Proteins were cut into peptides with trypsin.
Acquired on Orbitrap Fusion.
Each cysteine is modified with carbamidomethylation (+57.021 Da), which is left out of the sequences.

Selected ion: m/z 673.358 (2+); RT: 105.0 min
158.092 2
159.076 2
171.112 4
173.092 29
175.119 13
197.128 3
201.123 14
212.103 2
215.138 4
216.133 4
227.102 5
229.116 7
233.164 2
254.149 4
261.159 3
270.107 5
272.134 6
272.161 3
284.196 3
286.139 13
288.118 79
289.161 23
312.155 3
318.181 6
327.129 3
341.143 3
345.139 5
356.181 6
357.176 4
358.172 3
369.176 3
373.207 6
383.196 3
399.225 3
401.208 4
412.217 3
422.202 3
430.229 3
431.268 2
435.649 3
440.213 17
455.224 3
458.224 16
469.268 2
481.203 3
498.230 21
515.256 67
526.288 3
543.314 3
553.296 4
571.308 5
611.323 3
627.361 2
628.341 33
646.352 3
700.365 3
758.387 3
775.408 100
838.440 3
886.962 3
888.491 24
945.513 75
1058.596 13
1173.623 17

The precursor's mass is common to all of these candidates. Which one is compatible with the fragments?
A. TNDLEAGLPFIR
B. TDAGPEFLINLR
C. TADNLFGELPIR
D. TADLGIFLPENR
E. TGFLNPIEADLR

TADLGIFLPENR, choice D. Matches among the b and y ions: 1 for A, 4 for B, 6 for C, 13 for D and 2 for E.

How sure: very strong, 99%
Marked peaks: {"175.119": "y1", "289.161": "y2", "515.256": "y4", "628.341": "y5", "775.408": "y6", "888.491": "y7", "945.513": "y8", "1058.596": "y9", "1173.623": "y10", "173.092": "b2", "288.118": "b3", "458.224": "b5", "571.308": "b6", "158.092": "y1-NH3", "272.134": "y2-NH3", "498.230": "y4-NH3", "758.387": "y6-NH3", "270.107": "b3-H2O", "383.196": "b4-H2O", "440.213": "b5-H2O", "553.296": "b6-H2O", "700.365": "b7-H2O", "430.229": "a5", "543.314": "a6", "171.112": "internal LG", "201.123": "internal DL-CO", "227.102": "internal PE", "229.116": "internal DL", "233.164": "internal IF-CO", "261.159": "internal IF", "284.196": "internal LGI", "286.139": "internal DLG", "318.181": "internal GIF", "341.143": "internal PEN", "357.176": "internal ADLG", "399.225": "internal DLGI"}